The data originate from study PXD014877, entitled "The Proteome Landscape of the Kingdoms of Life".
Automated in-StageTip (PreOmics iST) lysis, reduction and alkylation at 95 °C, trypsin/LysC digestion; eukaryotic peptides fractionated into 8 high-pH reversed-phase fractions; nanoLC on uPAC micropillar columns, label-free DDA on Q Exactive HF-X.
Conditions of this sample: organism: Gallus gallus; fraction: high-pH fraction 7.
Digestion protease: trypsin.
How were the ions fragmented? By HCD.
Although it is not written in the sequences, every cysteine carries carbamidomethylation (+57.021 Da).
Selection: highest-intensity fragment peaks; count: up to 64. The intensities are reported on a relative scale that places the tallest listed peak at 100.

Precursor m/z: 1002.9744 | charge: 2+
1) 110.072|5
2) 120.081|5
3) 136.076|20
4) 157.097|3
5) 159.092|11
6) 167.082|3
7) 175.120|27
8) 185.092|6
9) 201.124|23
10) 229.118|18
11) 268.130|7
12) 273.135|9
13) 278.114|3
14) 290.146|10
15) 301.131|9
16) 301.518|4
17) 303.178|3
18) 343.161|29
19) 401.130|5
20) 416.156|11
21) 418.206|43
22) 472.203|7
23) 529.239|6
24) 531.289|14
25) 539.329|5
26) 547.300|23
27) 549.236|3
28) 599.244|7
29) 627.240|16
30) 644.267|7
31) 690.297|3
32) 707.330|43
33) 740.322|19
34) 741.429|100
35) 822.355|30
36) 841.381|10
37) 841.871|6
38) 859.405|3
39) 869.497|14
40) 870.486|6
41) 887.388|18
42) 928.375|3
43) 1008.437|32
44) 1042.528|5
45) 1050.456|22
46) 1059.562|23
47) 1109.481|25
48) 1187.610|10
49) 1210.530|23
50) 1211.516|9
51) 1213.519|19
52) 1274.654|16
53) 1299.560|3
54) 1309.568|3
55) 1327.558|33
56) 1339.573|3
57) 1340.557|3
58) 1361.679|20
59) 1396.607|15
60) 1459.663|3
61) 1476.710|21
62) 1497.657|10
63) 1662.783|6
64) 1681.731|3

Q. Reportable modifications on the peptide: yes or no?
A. Yes: oxidation to kynurenine on W9.

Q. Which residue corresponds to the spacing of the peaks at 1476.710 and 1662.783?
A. Observed difference: 186.073. Matching residue: tryptophan (W). Residue mass: 186.079.

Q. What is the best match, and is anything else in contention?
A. DINWDSSQW[+3.9949]QPLIQDR (90%)

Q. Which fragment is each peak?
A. 159.092: Imm-W, 175.120: y1, 201.124: a2, 229.118: b2, 273.135: internal NW-CO, 290.146: y2, 301.131: internal NW, 343.161: b3, 416.156: internal NWD, 418.206: y3, 529.239: b4, 531.289: y4, 627.240: b5-NH3, 644.267: b5, 741.429: y6, 869.497: y7, 928.375: b8-H2O, 1042.528: y8-NH3, 1059.562: y8, 1187.610: y9, 1274.654: y10, 1361.679: y11, 1459.663: y12-NH3, 1476.710: y12, 1662.783: y13

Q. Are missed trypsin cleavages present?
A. The peptide contains none.